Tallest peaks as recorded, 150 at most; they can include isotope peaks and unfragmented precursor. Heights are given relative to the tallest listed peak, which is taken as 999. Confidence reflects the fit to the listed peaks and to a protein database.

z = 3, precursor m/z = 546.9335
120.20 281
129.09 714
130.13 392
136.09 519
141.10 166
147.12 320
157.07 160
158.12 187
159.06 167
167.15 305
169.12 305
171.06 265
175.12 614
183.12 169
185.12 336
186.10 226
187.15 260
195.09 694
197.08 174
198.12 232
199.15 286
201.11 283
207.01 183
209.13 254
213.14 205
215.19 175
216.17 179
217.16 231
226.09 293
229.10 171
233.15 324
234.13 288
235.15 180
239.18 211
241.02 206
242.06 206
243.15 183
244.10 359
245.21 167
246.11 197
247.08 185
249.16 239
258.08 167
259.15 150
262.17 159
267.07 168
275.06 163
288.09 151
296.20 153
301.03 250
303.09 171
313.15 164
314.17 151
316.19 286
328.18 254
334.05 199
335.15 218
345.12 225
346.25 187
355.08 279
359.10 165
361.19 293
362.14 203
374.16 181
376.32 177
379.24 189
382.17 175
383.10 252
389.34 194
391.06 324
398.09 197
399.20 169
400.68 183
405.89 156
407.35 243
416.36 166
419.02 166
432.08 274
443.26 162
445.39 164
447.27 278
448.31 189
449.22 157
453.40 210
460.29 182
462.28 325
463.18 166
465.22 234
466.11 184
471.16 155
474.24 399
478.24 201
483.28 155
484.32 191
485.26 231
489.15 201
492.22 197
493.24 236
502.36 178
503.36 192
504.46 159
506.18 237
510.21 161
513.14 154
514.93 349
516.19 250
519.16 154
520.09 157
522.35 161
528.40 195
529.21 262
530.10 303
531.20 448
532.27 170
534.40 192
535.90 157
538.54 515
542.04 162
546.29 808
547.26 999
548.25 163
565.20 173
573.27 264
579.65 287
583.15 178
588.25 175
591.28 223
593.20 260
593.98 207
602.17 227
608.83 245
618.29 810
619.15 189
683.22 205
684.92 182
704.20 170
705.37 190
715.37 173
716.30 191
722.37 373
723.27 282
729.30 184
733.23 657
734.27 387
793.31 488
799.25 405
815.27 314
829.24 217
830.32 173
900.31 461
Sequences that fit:
1. KMM[+15.9949]ADEALDSGLVSR | 0.85
2. KM[+15.9949]MADEALDSGLVSR | 0.10
Precursor mass error: +2.1 ppm | From protein: Delta(3,5)-Delta(2,4)-dienoyl-CoA isomerase, mitochondrial (Ech1, O35459)
Ion assignments for the first candidate: [(175.12, "y1+"), (262.17, "y2+"), (361.19, "y3+"), (474.24, "y4+"), (478.24, "b4+"), (531.20, "y5+"), (532.27, "y5+ iso1"), (583.15, "b11++"), (593.20, "b5+"), (618.29, "y6+"), (619.15, "y6+ iso1"), (722.37, "b6+"), (733.23, "y7+ or b14++"), (793.31, "b7+")]

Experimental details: Sample species: Mus musculus. The experiment used Orbitrap Fusion Lumos as its mass spectrometer. Low-resolution MS/MS; allow 0.5 m/z on fragment masses.